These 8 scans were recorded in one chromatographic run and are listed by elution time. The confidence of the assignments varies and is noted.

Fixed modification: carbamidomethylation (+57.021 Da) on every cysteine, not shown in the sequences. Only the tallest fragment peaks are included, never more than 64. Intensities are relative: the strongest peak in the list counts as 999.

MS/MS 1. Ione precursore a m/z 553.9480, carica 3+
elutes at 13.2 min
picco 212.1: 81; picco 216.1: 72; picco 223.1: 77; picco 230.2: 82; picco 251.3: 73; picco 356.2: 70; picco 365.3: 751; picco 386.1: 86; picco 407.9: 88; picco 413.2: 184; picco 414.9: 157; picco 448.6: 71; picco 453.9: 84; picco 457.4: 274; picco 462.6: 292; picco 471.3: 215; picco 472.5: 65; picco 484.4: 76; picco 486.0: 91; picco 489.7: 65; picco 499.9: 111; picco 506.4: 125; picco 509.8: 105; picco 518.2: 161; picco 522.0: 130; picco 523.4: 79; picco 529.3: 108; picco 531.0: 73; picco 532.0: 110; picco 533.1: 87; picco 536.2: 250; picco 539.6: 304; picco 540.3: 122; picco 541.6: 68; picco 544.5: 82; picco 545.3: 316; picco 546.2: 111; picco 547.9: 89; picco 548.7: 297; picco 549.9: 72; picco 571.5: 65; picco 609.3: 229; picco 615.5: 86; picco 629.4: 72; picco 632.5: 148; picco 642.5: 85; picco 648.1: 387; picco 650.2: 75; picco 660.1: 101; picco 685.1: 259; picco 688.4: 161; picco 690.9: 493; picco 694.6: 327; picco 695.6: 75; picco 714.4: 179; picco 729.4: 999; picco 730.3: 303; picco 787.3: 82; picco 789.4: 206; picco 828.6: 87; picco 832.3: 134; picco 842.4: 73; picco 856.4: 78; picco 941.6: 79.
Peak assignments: none
Assignment: unassigned

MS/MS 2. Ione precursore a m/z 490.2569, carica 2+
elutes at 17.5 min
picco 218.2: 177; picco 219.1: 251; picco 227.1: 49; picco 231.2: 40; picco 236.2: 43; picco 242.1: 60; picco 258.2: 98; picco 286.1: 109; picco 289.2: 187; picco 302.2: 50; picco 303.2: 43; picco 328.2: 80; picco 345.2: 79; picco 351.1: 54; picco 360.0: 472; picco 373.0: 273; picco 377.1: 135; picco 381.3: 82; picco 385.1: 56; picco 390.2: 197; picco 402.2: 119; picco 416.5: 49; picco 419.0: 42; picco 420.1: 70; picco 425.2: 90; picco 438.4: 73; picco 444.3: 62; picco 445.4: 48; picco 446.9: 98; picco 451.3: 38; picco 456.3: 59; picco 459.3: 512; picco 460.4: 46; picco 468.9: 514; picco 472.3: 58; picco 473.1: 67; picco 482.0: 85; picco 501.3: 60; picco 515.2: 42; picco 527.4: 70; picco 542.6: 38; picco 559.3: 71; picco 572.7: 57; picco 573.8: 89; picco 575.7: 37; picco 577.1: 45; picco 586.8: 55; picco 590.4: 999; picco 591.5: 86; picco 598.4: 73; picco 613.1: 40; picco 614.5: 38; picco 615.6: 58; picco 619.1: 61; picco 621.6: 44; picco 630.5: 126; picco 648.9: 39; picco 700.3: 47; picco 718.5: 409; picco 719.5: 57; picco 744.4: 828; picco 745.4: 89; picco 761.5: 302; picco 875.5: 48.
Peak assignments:
218.2 → y2
219.1 → b2
289.2 → y3
360.0 → y4
381.3 → y7++
390.2 → b3
446.9 → y8++
459.3 → y5
460.4 → y5 isotope
590.4 → y6
591.5 → y6 isotope
744.4 → b7-H2O or y7-NH3
761.5 → y7
875.5 → y8-NH3
Assignment: SMK(carb)MVAAAK
Confidence in the match: 90%
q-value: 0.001 | Source protein: F-ATPase gamma subunit (CELE_Y69A2AR.18, Q95XJ0)

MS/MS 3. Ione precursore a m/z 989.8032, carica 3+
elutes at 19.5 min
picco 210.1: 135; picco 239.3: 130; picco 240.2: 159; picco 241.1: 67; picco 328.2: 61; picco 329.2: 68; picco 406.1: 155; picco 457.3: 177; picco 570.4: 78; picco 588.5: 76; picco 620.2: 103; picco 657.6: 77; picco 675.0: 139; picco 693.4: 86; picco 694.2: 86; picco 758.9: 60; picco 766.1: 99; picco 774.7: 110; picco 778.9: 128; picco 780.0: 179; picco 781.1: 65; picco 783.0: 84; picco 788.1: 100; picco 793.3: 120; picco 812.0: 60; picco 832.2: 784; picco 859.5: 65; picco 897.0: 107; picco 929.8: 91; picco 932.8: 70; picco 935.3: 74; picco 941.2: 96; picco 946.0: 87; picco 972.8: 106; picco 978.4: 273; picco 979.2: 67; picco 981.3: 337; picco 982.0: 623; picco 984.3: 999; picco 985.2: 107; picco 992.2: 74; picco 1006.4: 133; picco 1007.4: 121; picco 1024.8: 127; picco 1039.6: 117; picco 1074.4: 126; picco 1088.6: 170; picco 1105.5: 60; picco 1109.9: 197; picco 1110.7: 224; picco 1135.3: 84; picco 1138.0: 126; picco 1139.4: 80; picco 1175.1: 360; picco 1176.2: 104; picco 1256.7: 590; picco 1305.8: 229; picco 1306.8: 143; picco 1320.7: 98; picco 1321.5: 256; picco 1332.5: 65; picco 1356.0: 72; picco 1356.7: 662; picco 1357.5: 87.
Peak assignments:
239.3 → b2-H2O
240.2 → b2-NH3
328.2 → b3
406.1 → y4
457.3 → b4
620.2 → b5
675.0 → b12++
693.4 → y7
774.7 → b14++
788.1 → b22+++
832.2 → b15++
941.2 → b27+++ or y27-H2O+++
946.0 → y18++
978.4 → a9
981.3 → y19++
1006.4 → b9
1024.8 → b19++
1074.4 → y21++
1088.6 → b20++ or y11-NH3
1105.5 → y11
1109.9 → y22++
1138.0 → b21++
1305.8 → y13
1306.8 → y13 isotope
1320.7 → y25++
1332.5 → b25++
1356.0 → y26++
Assignment: KQAEYEAADARDQAN(deam)EANAQVSSLTSAK
Confidence in the match: 80%
Competing matches: KQAEYEAADARDQ(deam)ANEANAQVSSLTSAK (15%)
The peaks do not settle the modification site.
Source protein: Myosin-4 (unc-54, P02566)

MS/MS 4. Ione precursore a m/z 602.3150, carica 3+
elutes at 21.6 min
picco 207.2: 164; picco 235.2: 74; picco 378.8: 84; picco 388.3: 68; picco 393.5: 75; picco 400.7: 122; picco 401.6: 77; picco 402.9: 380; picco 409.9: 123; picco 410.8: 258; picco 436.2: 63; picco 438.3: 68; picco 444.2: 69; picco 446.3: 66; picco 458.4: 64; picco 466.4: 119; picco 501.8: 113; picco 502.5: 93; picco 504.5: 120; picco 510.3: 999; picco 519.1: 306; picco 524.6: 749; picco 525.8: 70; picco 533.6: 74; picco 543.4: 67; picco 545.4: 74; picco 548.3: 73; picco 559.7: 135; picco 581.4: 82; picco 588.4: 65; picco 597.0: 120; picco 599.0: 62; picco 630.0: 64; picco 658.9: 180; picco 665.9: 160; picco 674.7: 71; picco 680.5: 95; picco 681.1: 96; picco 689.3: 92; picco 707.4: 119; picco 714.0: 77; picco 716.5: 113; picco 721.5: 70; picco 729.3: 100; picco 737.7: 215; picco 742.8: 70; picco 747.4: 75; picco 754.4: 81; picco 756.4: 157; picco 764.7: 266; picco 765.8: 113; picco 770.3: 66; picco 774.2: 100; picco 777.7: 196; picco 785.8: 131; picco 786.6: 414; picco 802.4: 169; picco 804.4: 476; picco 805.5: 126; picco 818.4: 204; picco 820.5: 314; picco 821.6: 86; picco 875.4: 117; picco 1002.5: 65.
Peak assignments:
207.2 → a2
235.2 → b2
409.9 → y7++
436.2 → y8-H2O++
446.3 → b4
501.8 → y9++
524.6 → y14+++
559.7 → y10++
680.5 → y12++
714.0 → b13-H2O++
737.7 → y13++
785.8 → y14++
818.4 → y7
1002.5 → y9
Assignment: YAPNAK(carb)DLASRDVVSR
Confidence in the match: 80%

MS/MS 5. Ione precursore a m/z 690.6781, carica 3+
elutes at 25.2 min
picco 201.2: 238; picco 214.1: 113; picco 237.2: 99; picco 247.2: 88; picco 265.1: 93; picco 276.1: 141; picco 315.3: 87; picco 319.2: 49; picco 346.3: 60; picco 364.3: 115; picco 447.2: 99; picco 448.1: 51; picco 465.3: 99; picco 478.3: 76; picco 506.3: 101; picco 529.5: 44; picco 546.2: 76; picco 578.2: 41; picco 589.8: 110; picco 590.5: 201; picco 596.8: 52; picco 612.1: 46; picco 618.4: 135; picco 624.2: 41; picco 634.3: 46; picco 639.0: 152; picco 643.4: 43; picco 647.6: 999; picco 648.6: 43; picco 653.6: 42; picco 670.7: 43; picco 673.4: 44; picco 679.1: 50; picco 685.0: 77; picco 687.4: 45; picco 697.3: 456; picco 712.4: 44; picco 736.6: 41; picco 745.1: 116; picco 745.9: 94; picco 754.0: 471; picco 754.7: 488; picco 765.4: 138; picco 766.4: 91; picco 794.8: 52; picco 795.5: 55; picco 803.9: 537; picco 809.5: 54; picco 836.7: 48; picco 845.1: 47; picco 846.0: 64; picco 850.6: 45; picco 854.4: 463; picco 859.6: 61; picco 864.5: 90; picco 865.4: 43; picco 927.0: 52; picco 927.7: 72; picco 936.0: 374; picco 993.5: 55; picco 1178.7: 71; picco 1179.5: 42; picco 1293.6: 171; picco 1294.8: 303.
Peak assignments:
201.2 → b2
276.1 → y2
346.3 → b3-H2O
364.3 → b3
447.2 → b4-H2O
465.3 → b4
506.3 → y4
546.2 → b5-H2O
589.8 → y10++
624.2 → y16+++
634.3 → y5
647.6 → y11++
653.6 → b12++
697.3 → y12++
745.1 → y13-H2O++
754.0 → y13++
765.4 → y6
803.9 → y14++
845.1 → y15-H2O++
864.5 → y7
865.4 → y7 isotope
993.5 → y8
1178.7 → y10
1179.5 → y10 isotope
1293.6 → y11
Assignment: SLYTVNVN(deam)GQEVMKTETR
Confidence in the match: 70%
Competing matches: SLYTVNVNGQ(deam)EVMKTETR (15%)
The peaks do not settle the modification site.

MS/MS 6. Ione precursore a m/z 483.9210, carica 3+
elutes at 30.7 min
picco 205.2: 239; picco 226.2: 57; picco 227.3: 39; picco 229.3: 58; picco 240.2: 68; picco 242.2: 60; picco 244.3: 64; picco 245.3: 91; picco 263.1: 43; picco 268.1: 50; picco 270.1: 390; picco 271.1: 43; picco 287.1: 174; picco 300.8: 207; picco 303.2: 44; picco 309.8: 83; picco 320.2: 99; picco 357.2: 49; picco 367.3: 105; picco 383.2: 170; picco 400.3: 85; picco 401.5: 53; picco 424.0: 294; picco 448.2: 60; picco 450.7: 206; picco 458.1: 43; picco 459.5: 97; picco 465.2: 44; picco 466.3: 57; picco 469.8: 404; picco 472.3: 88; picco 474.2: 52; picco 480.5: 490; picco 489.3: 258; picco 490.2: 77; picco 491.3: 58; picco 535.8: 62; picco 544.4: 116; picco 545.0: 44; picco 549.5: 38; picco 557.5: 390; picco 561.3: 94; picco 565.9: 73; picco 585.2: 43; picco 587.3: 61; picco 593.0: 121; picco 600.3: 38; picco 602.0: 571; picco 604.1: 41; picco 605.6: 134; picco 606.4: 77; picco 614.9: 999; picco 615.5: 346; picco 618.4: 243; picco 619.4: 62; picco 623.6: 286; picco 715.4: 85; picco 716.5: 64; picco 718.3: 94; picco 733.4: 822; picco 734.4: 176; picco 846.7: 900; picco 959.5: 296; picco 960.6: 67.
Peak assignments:
205.2 → b2
245.3 → y3++ or y5+++
303.2 → y2
309.8 → y4++
320.2 → b3
367.3 → y5++
424.0 → y6++
472.3 → y3-NH3 or b8-H2O++
474.2 → b4-NH3
480.5 → y7++
489.3 → y3
490.2 → y3 isotope
587.3 → b5-NH3
600.3 → y4-H2O
618.4 → y4
619.4 → y4 isotope
623.6 → y9++
715.4 → y5-H2O
733.4 → y5
734.4 → y5 isotope
846.7 → y6
959.5 → y7
960.6 → y7 isotope
Assignment: GFDK(carb)IIDEWRK
Confidence in the match: 90%
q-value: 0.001 | Source protein: Myosin-4 (unc-54, P02566)

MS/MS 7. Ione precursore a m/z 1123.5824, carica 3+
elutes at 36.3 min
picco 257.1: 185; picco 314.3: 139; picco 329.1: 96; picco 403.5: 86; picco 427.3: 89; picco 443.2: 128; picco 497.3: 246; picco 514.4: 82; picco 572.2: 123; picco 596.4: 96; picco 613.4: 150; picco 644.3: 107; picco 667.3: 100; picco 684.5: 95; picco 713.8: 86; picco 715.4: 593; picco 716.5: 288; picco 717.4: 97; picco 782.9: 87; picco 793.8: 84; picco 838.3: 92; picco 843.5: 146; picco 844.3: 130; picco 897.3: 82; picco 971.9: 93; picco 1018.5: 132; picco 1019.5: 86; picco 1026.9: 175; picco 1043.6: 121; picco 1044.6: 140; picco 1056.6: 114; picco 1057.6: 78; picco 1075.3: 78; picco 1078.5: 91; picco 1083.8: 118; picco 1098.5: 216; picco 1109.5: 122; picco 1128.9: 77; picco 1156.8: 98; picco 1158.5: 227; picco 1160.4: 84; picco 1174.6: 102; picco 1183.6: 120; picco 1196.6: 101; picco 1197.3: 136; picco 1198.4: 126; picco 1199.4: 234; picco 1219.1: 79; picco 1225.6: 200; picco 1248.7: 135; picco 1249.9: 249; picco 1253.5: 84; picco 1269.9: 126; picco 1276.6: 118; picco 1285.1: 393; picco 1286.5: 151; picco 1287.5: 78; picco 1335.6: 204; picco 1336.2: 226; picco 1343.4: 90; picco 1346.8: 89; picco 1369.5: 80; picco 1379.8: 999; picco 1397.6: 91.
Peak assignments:
257.1 → b3
314.3 → b4
443.2 → b5
497.3 → b6-NH3
514.4 → b6
596.4 → b7-NH3
613.4 → b7
715.4 → y6
716.5 → y6 isotope
843.5 → y7
1043.6 → y9
1158.5 → y10
1248.7 → y22++
1286.5 → y11
1287.5 → y11 isotope
1369.5 → y25-H2O++
Assignment: NAAGEAVSTATIEVQGKEVILQDSLQPQSLDR via the M+1 peak
Confidence in the match: 90%
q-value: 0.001 | Source protein: Kettin homolog (ketn-1, V6CLP5)

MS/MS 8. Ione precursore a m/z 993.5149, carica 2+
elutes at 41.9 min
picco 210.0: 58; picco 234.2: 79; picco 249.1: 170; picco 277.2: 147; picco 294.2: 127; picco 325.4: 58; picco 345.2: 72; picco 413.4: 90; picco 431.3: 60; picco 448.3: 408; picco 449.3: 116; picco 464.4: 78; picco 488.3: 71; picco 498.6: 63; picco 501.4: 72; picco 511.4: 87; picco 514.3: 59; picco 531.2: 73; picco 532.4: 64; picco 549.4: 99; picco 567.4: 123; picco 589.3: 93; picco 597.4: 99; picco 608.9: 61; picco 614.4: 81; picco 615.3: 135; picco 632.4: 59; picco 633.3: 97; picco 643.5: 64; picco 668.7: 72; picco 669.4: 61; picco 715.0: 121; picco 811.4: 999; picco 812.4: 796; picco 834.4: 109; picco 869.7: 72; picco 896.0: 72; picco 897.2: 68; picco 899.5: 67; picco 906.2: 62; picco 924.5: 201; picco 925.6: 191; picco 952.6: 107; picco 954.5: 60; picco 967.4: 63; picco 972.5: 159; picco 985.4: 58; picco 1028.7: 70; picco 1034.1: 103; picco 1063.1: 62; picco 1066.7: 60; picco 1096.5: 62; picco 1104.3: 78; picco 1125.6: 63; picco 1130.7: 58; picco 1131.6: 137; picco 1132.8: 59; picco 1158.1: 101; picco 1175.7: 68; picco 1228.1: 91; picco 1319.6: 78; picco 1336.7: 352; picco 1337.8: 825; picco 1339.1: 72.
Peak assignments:
234.2 → y2
249.1 → a2
277.2 → b2
345.2 → y3-H2O
431.3 → b3-NH3
448.3 → b3
449.3 → b3 isotope
549.4 → b4
567.4 → y5
632.4 → b5-H2O
633.3 → b5-NH3
811.4 → y7
834.4 → a7
924.5 → y8
1175.7 → b10
1319.6 → y12-NH3
1336.7 → y12
Assignment: LYK(carb)TTPDTVIPFGFESK
Confidence in the match: 90%
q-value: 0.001 | Source protein: Small ribosomal subunit protein eS24 (rps-24, Q1XFY9)

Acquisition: The biological material was derived from Caenorhabditis elegans. Digest: trypsin. Data were collected with HCD fragmentation on Orbitrap Fusion Lumos. Fragments were measured at unit resolution, so match them within 0.5 m/z.